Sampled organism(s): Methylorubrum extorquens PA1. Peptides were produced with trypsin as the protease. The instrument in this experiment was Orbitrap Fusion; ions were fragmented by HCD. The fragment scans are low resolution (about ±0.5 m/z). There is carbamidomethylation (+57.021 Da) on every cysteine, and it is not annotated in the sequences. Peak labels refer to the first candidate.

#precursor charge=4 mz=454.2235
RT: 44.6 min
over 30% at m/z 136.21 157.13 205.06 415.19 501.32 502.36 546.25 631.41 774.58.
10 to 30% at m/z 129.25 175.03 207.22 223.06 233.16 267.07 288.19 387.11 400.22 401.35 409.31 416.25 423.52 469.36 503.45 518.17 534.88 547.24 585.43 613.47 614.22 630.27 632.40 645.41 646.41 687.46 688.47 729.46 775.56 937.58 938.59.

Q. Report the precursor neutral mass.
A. Subtract 1.00728 from the m/z and multiply the result by 4: 1812.865 Da.

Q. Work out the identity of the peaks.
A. 129.25 a1 or y1-H2O, 136.21 immonium Y, 400.22 y3, 415.19 b3, 416.25 b3 isotope, 469.36 y7++, 501.32 y4, 534.88 y8++, 546.25 b4, 547.24 b4 isotope, 585.43 y9++, 645.41 b5, 687.46 y5, 688.47 y5 isotope, 729.46 b6-NH3, 774.58 y6, 775.56 y6 isotope, 937.58 y7, 938.59 y7 isotope

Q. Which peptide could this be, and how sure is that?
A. REEMVTMYSWTRPK 0.99

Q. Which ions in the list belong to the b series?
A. b3, b4 and b5.